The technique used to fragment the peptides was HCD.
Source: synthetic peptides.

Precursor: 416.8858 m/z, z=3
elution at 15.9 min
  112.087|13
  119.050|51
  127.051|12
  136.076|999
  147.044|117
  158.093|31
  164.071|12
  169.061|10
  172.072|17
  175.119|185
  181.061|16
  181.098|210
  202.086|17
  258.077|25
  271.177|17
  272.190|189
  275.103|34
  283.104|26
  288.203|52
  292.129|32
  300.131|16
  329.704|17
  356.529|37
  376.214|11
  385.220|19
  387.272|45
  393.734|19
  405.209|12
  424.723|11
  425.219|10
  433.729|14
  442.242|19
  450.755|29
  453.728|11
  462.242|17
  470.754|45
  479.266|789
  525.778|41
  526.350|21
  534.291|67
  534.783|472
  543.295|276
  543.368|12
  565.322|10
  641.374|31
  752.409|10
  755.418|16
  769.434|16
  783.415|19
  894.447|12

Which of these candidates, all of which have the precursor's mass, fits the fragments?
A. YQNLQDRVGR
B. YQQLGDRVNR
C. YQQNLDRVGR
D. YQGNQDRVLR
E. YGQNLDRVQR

It's D: YQGNQDRVLR. The number of matched b and y ions is 4 for A, 4 for B, 4 for C, 11 for D and 4 for E.

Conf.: 99%
Peak annotations:
112.087 → imm R-NH3
136.076 → imm Y
158.093 → y1-NH3
172.072 → internal GN
175.119 → y1
271.177 → y2-NH3
272.190 → y4²⁺
275.103 → b2-NH3
288.203 → y2
292.129 → b2
300.131 → internal QGN
329.704 → y5²⁺
385.220 → y6-NH3²⁺
387.272 → y3
393.734 → y6²⁺
442.242 → y7-NH3²⁺
450.755 → y7²⁺
470.754 → y8-NH3²⁺
479.266 → y8²⁺
526.350 → y4-NH3
534.291 → y9-H2O²⁺
534.783 → y9-NH3²⁺
543.295 → y9²⁺
543.368 → y4
641.374 → y5-NH3
769.434 → y6-NH3